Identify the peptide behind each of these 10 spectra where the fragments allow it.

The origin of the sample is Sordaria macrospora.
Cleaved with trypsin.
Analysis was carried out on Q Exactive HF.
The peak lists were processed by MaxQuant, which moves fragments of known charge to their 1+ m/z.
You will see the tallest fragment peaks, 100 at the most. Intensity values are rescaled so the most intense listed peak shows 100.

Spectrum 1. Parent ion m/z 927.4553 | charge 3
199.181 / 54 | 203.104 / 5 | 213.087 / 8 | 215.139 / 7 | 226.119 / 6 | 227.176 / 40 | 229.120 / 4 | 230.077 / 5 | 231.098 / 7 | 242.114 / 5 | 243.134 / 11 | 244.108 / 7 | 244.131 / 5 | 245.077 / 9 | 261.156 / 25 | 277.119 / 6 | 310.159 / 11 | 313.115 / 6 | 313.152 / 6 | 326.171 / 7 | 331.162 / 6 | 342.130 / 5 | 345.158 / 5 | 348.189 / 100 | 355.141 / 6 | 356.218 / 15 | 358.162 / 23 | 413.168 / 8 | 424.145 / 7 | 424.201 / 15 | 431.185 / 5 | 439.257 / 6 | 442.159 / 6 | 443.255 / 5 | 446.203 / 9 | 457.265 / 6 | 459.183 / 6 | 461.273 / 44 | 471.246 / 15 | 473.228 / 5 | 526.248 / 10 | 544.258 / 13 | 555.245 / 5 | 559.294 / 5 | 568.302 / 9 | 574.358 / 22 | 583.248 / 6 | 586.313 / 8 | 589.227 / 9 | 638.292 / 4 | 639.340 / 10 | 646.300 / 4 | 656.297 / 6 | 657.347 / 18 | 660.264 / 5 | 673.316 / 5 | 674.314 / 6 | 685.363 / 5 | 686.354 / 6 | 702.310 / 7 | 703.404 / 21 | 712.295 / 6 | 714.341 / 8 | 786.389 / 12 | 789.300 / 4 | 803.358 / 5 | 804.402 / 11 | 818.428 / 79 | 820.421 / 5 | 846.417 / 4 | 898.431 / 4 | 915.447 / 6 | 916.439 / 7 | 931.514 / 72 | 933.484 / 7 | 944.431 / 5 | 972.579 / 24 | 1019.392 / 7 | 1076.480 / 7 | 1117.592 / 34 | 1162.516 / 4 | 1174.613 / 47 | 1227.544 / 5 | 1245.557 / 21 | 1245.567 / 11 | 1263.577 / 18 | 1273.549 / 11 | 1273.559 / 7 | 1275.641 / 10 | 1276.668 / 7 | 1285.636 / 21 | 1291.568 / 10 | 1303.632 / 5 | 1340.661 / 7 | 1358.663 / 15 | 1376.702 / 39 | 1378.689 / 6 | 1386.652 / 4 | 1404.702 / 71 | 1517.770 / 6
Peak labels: none
Hits: unassigned

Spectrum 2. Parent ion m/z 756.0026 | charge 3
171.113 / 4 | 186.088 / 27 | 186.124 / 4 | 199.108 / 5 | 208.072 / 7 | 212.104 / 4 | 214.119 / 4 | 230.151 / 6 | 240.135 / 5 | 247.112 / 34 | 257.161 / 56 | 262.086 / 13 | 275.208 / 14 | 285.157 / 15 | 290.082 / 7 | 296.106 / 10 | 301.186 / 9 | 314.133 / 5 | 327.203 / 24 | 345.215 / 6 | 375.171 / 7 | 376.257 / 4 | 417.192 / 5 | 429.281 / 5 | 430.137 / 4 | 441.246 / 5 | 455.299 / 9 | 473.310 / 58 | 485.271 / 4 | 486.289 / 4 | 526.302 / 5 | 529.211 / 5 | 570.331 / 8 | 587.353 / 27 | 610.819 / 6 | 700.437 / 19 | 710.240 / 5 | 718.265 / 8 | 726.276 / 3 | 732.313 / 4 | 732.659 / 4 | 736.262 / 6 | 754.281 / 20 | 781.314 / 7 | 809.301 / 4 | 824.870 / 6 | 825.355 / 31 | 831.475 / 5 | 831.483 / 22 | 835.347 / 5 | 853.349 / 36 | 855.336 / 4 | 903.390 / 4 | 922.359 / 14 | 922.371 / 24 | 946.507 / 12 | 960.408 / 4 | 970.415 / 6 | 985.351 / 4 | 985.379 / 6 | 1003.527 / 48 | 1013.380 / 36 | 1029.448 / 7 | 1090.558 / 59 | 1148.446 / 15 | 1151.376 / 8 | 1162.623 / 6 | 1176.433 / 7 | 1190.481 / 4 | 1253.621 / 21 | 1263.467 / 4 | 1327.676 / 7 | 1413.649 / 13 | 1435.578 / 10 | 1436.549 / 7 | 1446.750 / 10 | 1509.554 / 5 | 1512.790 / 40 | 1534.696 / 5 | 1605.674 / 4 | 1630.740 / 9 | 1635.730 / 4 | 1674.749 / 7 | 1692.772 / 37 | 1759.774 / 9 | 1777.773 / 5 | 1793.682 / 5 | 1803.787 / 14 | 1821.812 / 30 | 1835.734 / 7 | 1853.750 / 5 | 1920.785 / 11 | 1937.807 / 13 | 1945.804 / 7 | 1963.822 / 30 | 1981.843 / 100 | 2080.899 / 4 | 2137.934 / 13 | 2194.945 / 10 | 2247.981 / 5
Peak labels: none
Hits: not identified

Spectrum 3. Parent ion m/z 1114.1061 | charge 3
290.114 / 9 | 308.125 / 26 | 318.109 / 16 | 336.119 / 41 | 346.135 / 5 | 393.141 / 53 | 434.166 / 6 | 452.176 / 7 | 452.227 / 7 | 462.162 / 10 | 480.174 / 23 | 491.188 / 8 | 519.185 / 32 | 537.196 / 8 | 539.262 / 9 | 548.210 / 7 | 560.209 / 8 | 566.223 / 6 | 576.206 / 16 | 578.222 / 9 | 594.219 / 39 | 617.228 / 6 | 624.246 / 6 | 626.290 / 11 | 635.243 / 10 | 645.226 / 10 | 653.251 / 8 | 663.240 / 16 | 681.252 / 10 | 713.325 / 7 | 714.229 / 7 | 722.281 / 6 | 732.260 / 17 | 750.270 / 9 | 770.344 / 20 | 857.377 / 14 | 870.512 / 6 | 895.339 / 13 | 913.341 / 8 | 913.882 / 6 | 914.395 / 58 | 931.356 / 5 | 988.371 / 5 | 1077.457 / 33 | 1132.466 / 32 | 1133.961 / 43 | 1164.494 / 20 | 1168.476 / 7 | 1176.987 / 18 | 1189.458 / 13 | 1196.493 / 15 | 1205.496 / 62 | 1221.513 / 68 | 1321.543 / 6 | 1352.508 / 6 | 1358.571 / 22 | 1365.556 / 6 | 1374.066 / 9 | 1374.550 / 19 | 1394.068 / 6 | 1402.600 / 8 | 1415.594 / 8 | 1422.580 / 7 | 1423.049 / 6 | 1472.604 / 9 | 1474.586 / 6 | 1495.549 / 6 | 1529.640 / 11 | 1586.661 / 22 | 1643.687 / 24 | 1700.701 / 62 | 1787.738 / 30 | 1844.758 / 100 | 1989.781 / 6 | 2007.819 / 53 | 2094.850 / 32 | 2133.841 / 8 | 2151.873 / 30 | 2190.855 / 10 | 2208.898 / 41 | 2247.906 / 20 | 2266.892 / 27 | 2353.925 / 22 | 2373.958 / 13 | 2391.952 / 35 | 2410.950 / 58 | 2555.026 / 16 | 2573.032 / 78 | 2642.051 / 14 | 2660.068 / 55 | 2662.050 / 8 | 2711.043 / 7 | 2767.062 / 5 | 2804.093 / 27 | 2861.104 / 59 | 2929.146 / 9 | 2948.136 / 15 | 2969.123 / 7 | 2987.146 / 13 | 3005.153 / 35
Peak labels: 452.227 y4+, 539.262 y5+ +S, 626.290 y6+ +S, 713.325 y7+ +S, 770.344 y8+ +G, 857.377 y9+ +S, 914.395 y10+ +G, 1077.457 y11+ +Y, 1164.494 y12+ +S, 1221.513 y13+ +G, 1358.571 y14+ +H, 1415.594 y15+ +G, 1472.604 y16+ +G, 1529.640 y17+ +G, 1586.661 y18+ +G, 1643.687 y19+ +G, 1700.701 y20+ +G, 1787.738 y21+ +S, 1844.758 y22+ +G, 2007.819 y23+ +Y, 2094.850 y24+ +S, 2151.873 y25+ +G, 2208.898 y26+ +G, 1176.987 y28++ +SG, 1205.496 y29++ +G, 2573.032 y30+ +Y, 2660.068 y31+ +S, 1374.066 y32++ +S, 2804.093 y33+ +G, 1474.586 y35++ +SG, 336.119 b3+ +[Formyl]-GSY, 393.141 b4+ +G, 480.174 b5+ +S, 537.196 b6+ +G, 594.219 b7+ +G, 681.252 b8+ +S, 931.356 b10+ +SY, 988.371 b11+ +G, 913.882 y22-H2O++, 2133.841 y25-H2O+, 2247.906 y27-H2O+, 1168.476 y28-NH3++, 2391.952 y29-H2O+, 1196.493 y29-H2O++, 2555.026 y30-H2O+, 2642.051 y31-H2O+, 1321.543 y31-H2O++, 1365.556 y32-NH3++, 1394.068 y33-NH3++, 1422.580 y34-NH3++, 318.109 b3-H2O+, 462.162 b5-H2O+, 519.185 b6-H2O+, 576.206 b7-H2O+, 663.240 b8-H2O+, 750.270 b9-H2O+, 913.341 b10-H2O+, 308.125 a3+, 452.176 a5+, 566.223 a7+, 653.251 a8+
Hits: {"[Formyl]-GSYGSGGSSYGSGGGSYGSGGGGGGHGSYGSGSSSGGYR": "possible, 45%", "GS[Formyl]YGSGGSSYGSGGGSYGSGGGGGGHGSYGSGSSSGGYR": "unlikely, 35%"}
Localization is not certain.

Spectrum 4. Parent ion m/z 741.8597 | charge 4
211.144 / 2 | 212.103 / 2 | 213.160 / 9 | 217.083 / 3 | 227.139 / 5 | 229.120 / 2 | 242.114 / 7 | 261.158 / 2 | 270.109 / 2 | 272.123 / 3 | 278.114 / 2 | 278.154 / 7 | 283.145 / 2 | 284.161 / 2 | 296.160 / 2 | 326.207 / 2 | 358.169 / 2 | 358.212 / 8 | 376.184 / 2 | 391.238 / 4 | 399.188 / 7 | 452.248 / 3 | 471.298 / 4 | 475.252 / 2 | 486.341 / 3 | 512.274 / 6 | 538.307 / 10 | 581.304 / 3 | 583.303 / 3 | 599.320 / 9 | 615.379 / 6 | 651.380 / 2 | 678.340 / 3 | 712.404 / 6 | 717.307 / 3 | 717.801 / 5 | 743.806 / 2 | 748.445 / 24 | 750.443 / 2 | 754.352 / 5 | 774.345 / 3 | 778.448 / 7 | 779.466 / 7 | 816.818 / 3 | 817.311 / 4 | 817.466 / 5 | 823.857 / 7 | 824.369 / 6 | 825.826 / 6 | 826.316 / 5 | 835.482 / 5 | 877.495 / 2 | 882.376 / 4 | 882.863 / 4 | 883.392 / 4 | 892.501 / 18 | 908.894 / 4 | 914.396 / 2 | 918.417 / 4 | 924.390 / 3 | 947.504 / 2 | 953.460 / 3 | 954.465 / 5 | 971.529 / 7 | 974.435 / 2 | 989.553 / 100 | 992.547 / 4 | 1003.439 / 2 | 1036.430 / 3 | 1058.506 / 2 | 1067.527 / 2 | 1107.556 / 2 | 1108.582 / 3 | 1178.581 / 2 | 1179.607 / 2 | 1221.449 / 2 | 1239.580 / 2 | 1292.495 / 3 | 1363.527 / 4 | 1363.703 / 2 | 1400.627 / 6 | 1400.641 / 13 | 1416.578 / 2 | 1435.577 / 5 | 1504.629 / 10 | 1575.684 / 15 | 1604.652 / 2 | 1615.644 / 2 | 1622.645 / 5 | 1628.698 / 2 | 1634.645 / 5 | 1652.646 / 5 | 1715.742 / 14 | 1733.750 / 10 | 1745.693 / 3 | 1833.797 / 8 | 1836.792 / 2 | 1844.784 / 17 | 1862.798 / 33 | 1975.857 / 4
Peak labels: 278.154 y2+ +MK, 391.238 y3+ +I, 538.307 y4+ +F, 651.380 y5+ +I, 748.445 y6+ +P, 835.482 y7+ +S, 892.501 y8+ +G, 989.553 y9+ +P, 213.160 b2+ +VL, 1504.629 b13+, 1575.684 b14+ +A, 1733.750 b16+ +AS, 1862.798 b17+ +E, 1975.857 b18+ +I, 817.466 y7-H2O+, 971.529 y9-H2O+, 1416.578 b12-NH3+, 1628.698 b15-H2O+, 1715.742 b16-H2O+, 1844.784 b17-H2O+, 211.144 internal IP, 217.083 internal SE, 242.114 internal PGS, 261.158 internal IF, 278.114 internal YN, 358.212 internal PIF, 452.248 internal PGSPI, 471.298 internal PIFI, 599.320 internal PGSPIF
Hits: {"VLSEDNFESLYNAAASEIPGSPIFIMK + a sodium ion in place of a proton (+21.982 Da) (site open)": "probable, 90%"}
Protein: Biotin carboxylase (SMACR_09567, A0A8S8ZG96)

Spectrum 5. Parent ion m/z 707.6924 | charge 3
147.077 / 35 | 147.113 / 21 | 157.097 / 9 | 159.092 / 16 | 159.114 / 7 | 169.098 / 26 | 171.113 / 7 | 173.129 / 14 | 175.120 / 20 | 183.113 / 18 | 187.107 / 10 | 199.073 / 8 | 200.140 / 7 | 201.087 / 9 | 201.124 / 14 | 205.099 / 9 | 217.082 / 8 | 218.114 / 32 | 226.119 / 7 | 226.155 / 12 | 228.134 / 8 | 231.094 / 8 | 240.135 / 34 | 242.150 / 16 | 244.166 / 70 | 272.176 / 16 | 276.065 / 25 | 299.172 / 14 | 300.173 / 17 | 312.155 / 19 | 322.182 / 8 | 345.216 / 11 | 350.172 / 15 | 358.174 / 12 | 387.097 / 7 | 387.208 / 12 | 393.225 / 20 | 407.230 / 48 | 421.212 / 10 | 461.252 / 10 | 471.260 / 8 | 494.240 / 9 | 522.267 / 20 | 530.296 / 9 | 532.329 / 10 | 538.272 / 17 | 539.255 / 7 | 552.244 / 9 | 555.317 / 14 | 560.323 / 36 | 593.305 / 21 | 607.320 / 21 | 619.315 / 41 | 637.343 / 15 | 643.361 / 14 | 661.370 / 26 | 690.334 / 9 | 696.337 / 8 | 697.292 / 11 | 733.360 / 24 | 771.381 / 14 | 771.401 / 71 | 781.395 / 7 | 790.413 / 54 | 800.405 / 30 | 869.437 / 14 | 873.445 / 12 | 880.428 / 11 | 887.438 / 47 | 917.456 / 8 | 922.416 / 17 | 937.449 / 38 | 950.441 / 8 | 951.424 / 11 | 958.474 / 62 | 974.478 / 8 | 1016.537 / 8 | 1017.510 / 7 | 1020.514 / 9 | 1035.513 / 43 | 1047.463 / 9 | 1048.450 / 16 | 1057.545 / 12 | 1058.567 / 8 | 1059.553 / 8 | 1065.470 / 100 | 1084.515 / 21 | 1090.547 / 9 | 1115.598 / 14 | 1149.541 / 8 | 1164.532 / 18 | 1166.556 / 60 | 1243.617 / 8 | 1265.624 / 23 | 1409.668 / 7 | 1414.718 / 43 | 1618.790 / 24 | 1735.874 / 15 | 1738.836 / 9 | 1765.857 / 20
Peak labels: 147.077 y1+ +Q, 218.114 y2+ +A, 242.150 b2+ +LQ, 607.320 b5+ +VEH, 1035.513 b9+, 1166.556 b10+ +M, 1265.624 b11+ +V, 1409.668 b13+ +SG, 1735.874 b16+ +VNL, 201.087 y2-NH3+, 1017.510 b9-H2O+, 696.337 b13-H2O++
Hits: {"LQVEHPTTEMVSGVNLPAAQ": "probable, 90%"}
Protein: Biotin carboxylase (SMACR_09567, A0A8S8ZG96)

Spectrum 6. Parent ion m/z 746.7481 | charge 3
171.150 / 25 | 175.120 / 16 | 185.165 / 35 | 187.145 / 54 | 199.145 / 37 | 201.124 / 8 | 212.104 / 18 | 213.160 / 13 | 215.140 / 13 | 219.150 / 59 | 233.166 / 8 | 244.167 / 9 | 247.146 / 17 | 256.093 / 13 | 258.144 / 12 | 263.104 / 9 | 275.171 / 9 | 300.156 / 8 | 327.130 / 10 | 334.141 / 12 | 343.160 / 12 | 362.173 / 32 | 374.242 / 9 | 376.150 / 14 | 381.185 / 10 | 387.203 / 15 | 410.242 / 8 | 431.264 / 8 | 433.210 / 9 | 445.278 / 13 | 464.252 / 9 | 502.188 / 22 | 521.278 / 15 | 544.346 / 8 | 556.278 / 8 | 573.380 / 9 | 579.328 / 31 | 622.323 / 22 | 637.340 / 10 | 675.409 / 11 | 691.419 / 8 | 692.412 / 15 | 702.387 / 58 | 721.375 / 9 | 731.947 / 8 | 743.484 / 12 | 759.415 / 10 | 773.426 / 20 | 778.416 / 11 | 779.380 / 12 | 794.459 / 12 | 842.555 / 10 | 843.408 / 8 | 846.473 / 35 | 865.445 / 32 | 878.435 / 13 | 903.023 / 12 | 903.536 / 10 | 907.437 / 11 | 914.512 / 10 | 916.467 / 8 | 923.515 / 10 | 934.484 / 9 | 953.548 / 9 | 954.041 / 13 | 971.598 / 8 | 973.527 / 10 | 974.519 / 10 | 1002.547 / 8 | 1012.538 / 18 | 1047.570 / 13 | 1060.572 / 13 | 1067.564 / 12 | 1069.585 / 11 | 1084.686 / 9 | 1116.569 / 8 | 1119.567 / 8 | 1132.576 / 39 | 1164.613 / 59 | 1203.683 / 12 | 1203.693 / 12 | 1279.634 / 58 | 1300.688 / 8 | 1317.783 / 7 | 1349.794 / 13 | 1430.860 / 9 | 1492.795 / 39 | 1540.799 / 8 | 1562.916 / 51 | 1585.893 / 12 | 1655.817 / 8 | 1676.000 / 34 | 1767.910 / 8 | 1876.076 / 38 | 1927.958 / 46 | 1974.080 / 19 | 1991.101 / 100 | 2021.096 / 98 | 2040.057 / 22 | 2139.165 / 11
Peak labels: 275.171 y2+ +QK, 374.242 y3+ +V, 445.278 y4+ +A, 573.380 y5+ +K, 743.484 y7+ +GI, 842.555 y8+ +V, 971.598 y9+ +E, 1084.686 y10+ +L, 1349.794 y12+ +HQ, 675.409 y12++, 731.947 y13++ +I, 846.473 y15++ +ND, 903.023 y16++ +L, 1876.076 y17+ +A, 1991.101 y18+ +D, 1069.585 y19++ +F, 247.146 b2+ +VF, 362.173 b3+ +D, 433.210 b4+ +A, 258.144 y2-NH3+, 1974.080 y18-NH3+, 1060.572 y19-H2O++, 923.515 b17-H2O++, 973.527 b18-NH3++, 219.150 a2+, 300.156 internal DAL, 334.141 internal FDA, 343.160 internal LND
Hits: {"VFDALNDIHQLEVGIKAVQK picked at isotope +1": "confident, 99%"}
Protein: Pyruvate carboxylase (SMACR_05967, A0A8S8ZUM7)

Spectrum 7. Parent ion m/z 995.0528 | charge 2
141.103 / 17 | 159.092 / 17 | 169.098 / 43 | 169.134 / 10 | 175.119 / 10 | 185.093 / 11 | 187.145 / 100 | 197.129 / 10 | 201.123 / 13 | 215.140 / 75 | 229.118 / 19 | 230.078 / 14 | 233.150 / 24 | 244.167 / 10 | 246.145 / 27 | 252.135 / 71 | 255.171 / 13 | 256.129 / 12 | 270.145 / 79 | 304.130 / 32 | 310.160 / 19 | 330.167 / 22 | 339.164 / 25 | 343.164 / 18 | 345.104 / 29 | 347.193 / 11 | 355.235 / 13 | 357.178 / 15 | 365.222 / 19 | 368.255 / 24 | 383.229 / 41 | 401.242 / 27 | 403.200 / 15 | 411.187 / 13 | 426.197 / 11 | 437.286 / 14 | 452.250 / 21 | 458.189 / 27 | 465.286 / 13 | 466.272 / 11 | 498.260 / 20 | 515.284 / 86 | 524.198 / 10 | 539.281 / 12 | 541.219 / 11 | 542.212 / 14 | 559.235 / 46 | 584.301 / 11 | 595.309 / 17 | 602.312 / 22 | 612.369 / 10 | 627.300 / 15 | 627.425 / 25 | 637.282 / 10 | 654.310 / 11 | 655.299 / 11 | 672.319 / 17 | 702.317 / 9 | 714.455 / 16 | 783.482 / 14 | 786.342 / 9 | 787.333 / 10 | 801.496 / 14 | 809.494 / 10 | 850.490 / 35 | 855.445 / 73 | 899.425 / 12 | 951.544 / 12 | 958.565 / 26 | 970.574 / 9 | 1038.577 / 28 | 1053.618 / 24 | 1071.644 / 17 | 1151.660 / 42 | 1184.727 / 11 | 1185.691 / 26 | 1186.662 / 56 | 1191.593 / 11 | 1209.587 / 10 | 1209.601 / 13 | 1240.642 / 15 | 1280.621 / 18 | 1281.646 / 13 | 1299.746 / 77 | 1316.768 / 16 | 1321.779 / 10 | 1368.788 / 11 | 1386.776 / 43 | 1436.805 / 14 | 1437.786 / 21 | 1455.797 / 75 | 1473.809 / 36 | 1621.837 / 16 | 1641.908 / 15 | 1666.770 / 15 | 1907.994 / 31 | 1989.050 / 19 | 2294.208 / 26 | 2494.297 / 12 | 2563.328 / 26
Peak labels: 175.119 y1+ +R, 850.490 y8+, 1151.660 y11+ +LST, 1321.779 y13+ +GI, 1436.805 y14+ +D, 1621.837 y16+ +GQ, 255.171 b2+ +[Formyl]-LL, 368.255 b3+ +I, 951.544 b9+, 1038.577 b10+ +S
Hits: {"[Formyl]-LLIGQDGILSTPAASHVIR": "unlikely, 35%"}

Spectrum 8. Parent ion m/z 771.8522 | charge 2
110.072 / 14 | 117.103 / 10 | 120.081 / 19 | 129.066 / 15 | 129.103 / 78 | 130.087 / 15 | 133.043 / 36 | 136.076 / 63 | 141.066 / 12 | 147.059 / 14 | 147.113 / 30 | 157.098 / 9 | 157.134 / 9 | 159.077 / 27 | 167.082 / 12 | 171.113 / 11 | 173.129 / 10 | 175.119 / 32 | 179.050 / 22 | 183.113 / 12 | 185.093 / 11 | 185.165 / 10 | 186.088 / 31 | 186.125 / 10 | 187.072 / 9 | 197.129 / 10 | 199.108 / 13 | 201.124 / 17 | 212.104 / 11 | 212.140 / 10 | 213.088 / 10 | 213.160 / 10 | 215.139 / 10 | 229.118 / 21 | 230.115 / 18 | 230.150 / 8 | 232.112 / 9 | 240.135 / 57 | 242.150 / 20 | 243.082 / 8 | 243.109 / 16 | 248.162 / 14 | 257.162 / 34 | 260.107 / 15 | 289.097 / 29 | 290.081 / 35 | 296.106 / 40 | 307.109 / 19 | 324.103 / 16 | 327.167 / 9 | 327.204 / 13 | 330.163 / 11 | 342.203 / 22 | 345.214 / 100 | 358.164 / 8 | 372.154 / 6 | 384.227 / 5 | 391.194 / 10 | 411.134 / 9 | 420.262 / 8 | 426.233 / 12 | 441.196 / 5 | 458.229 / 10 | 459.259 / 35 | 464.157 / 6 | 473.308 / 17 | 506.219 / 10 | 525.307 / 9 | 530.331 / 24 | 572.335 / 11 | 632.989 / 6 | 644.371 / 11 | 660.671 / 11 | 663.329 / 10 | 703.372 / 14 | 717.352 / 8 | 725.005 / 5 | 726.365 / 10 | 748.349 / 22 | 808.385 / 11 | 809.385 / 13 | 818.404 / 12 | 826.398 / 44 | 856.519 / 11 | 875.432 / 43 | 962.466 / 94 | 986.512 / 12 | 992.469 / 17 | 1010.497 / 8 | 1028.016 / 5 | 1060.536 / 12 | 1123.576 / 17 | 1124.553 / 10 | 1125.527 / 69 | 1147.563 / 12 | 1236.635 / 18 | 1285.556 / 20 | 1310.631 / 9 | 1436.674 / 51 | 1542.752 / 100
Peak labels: 147.113 y1+ +K, 248.162 y2+ +T, 345.214 y3+ +P, 459.259 y4+ +N, 572.335 y5+ +L, 703.372 y6+ +M, 818.404 y7+ +D, 875.432 y8+ +G, 962.466 y9+ +S, 1125.527 y10+ +Y, 1285.556 y11+ +C[Carbamidomethyl], 159.077 b2+ +GT, 129.103 y1-H2O+, 130.087 y1-NH3+, 327.204 y3-H2O+, 141.066 b2-H2O+, 240.135 b3-H2O+, 230.150 a3+, 411.134 internal C[Carbamidomethyl]YS, 426.233 internal LNPT, 133.043 imm(C(cam)), 136.076 imm(Y)
Hits: {"GTVC[Carbamidomethyl]YSGDMLNPTK": "confident, 99%"}
Protein: Pyruvate carboxylase (SMACR_05967, A0A8S8ZUM7)

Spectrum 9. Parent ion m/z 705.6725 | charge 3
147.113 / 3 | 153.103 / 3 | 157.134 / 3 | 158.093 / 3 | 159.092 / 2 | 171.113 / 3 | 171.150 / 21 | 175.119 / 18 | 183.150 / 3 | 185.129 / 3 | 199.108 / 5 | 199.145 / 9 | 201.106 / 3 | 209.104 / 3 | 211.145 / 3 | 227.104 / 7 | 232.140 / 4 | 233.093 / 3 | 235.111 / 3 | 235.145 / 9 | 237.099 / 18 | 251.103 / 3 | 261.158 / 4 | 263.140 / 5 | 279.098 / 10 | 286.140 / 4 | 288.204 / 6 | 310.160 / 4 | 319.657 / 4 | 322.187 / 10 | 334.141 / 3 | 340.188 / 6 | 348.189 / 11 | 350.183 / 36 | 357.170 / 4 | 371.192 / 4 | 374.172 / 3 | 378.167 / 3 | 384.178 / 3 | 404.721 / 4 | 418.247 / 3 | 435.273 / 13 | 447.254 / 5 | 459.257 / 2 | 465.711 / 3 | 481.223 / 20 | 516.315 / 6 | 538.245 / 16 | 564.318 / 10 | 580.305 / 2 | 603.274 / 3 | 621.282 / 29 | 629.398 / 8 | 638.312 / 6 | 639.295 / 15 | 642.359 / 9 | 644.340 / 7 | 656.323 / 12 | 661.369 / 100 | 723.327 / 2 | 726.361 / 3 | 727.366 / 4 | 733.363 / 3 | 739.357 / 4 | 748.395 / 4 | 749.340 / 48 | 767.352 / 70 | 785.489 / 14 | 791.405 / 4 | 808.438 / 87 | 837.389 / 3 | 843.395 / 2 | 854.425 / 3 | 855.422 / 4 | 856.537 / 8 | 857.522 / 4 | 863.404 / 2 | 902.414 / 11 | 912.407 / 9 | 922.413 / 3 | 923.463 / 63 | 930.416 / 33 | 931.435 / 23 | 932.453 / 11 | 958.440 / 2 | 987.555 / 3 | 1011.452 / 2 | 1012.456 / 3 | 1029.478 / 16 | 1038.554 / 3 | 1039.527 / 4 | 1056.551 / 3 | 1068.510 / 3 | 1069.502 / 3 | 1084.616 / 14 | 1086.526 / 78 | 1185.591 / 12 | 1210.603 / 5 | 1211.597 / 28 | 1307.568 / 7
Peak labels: 175.119 y1+ +R, 322.187 y2+ +F, 435.273 y3+ +L, 564.318 y4+ +E, 661.369 y5+ +P, 808.438 y6+ +F, 404.721 y6++, 923.463 y7+ +D, 1086.526 y8+ +Y, 1185.591 y9+ +V, 237.099 b2+ +[Formyl]-AH, 350.183 b3+ +L, 481.223 b4+ +M, 538.245 b5+ +G, 639.295 b6+ +T, 767.352 b7+ +Q, 384.178 b7++, 930.416 b8+ +Y, 465.711 b8++, 1029.478 b9+ +V, 1307.568 b11+ +YD, 158.093 y1-NH3+, 418.247 y3-NH3+, 644.340 y5-NH3+, 791.405 y6-NH3+, 1068.510 y8-H2O+, 1069.502 y8-NH3+, 621.282 b6-H2O+, 749.340 b7-H2O+, 912.407 b8-H2O+, 1012.456 b9-NH3+, 209.104 a2+, 739.357 a7+, 902.414 a8+, 199.108 internal PE-CO, 227.104 internal PE, 235.145 internal YV-CO, 251.103 internal YD-CO, 261.158 internal LF, 263.140 internal YV, 279.098 internal YD, 340.188 internal PEL, 374.172 internal FPE, 378.167 internal VYD
Hits: {"[Formyl]-AHLMGTQYVYDFPELFR": "probable, 90%"}
Protein: Biotin carboxylase (SMACR_09567, A0A8S8ZG96)

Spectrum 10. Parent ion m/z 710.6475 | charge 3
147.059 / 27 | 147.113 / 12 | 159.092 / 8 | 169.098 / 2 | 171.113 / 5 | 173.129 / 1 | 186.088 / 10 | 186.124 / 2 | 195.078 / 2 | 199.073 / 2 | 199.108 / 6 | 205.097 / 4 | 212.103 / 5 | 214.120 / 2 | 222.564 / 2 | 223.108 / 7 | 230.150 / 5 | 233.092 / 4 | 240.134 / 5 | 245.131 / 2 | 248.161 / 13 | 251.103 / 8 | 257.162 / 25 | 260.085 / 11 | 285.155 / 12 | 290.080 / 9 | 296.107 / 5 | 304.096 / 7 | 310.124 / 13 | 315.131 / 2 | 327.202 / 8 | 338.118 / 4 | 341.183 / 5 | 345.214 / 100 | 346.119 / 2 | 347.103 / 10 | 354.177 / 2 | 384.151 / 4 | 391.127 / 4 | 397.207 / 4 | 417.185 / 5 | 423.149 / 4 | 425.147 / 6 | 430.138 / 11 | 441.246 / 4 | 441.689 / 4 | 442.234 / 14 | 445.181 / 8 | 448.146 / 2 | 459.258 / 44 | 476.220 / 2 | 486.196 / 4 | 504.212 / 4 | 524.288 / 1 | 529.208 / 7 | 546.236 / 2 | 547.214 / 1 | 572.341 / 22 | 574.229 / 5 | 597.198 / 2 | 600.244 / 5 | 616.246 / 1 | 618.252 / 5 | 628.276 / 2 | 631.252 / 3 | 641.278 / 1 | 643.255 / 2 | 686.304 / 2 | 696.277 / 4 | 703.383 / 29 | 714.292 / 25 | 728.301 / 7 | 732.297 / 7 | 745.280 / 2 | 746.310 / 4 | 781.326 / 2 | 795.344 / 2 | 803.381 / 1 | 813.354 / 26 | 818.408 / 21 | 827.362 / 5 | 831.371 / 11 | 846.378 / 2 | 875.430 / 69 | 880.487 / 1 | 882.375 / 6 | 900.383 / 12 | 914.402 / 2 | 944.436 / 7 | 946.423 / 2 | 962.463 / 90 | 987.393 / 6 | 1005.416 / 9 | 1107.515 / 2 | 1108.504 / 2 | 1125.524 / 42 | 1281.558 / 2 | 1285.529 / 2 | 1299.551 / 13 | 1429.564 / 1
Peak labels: 147.113 y1+ +K, 248.161 y2+ +T, 345.214 y3+ +P, 459.258 y4+ +N, 572.341 y5+ +L, 703.383 y6+ +M, 818.408 y7+ +D, 875.430 y8+ +G, 962.463 y9+ +S, 1125.524 y10+ +Y, 186.088 b3+ +AGG, 285.155 b4+ +V, 445.181 b5+ +C[Carbamidomethyl], 574.229 b6+ +E, 631.252 b7+ +G, 732.297 b8+ +T, 831.371 b9+ +V, 1005.416 b10+ +C[Propionamide], 230.150 y2-H2O+, 327.202 y3-H2O+, 441.246 y4-H2O+, 442.234 y4-NH3+, 1107.515 y10-H2O+, 1108.504 y10-NH3+, 1281.558 y11-H2O+, 641.278 y11-H2O++, 914.402 y16-H2O++, 714.292 b8-H2O+, 813.354 b9-H2O+, 987.393 b10-H2O+, 257.162 a4+, 546.236 a6+, 171.113 internal PT-CO, 199.108 internal PT, 212.103 internal NP, 214.120 internal GGV, 223.108 internal YS-CO, 233.092 internal YS-H2O, 245.131 internal ML, 251.103 internal YS, 290.080 internal C[Carbamidomethyl]E, 304.096 internal GDM, 310.124 internal C[Propionamide]Y-CO, 338.118 internal C[Propionamide]Y, 347.103 internal C[Carbamidomethyl]EG, 391.127 internal SGDM, 423.149 internal YSGD, 425.147 internal C[Propionamide]YS
Hits: {"AGGVC[Carbamidomethyl]EGTVC[Propionamide]YSGDMLNPTK": "probable, 90%"}
Protein: Pyruvate carboxylase (SMACR_05967, A0A8S8ZUM7)